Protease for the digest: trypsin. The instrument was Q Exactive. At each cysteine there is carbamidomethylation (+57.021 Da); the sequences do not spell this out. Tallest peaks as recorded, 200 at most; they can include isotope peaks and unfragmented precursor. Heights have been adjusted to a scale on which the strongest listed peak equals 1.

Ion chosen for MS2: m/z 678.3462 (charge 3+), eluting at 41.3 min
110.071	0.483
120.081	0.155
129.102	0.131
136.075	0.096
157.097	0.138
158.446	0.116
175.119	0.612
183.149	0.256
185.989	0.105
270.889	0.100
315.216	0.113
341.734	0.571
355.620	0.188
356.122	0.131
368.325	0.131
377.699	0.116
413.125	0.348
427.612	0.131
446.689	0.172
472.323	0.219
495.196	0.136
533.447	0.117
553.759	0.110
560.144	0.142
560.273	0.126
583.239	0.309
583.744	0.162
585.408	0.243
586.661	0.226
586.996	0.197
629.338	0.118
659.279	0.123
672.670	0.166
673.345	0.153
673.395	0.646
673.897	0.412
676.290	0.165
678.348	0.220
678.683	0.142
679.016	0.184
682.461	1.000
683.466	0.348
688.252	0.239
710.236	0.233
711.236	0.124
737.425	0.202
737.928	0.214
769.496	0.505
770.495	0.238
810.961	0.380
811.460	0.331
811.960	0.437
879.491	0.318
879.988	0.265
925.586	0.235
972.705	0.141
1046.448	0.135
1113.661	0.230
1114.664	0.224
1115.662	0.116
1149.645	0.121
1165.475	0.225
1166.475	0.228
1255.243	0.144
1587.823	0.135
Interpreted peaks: none
Peptide call: unassigned
Precursor neutral mass: 2032.017 Da